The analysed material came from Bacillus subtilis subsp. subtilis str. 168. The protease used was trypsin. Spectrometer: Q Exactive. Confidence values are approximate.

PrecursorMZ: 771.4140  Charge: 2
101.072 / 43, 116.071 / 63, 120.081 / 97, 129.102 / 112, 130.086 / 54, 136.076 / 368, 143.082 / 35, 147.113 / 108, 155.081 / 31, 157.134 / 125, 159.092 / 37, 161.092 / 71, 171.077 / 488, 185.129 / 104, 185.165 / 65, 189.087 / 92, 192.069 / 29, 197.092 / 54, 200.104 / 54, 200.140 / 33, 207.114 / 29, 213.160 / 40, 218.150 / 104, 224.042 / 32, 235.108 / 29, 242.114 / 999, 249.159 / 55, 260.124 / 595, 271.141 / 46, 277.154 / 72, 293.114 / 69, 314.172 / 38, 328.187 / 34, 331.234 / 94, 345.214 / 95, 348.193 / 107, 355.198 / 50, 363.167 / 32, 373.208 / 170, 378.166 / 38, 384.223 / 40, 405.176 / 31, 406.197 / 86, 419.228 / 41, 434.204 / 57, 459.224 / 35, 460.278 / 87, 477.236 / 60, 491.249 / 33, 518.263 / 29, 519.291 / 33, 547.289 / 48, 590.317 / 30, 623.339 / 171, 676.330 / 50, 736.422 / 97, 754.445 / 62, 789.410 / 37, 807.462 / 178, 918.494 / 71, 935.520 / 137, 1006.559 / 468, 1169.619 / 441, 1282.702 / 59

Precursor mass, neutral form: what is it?
The expression (m/z − 1.00728) × 2 evaluates to 1540.813 Da.

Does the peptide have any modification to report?
Nope.

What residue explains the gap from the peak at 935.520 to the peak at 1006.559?
The observed gap, 71.039, agrees with the residue mass of alanine (A), 71.037.

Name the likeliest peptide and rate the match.
STALYAQAIYELAK
Probability: 99%
Other candidates: -

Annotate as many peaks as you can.
242.114 -> b_3-H2O, 260.124 -> b_3, 171.077 -> b_2-H2O, 1006.559 -> y_9, 1169.619 -> y_10, 136.076 -> immonium Y, 807.462 -> y_7, 623.339 -> y_5, 373.208 -> b_4, 935.520 -> y_8, 157.134 -> internal AL-CO, 129.102 -> y_1-H2O, 147.113 -> y_1, 348.193 -> internal ALY, 218.150 -> y_2, 185.129 -> internal AL, 736.422 -> y_6, 345.214 -> a_4, 331.234 -> y_3, 189.087 -> b_2, 460.278 -> y_4, 406.197 -> internal IYE, 277.154 -> internal LY, 161.092 -> a_2, 918.494 -> y_8-NH3, 293.114 -> internal YE, 477.236 -> internal AIYE, 1282.702 -> y_11, 434.204 -> internal YAQA, 249.159 -> internal LY-CO, 130.086 -> y_1-NH3, 200.104 -> internal AQ, 355.198 -> b_4-H2O, 271.141 -> internal AQA, 101.072 -> immonium Q, 419.228 -> internal ALYA, 384.223 -> internal AQAI, 314.172 -> internal ELA, 200.140 -> y_2-H2O, 363.167 -> internal YAQ, 235.108 -> internal YA, 518.263 -> b_5-H2O, 207.114 -> internal YA-CO

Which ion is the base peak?
m/z 242.114, ion b_3-H2O, the first 3 residues (STA), charge 1+ after loss of water.

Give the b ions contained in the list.
b2, b3 and b4.

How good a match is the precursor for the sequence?
Referenced to the computed m/z of 771.4141, the error is -0.2 ppm.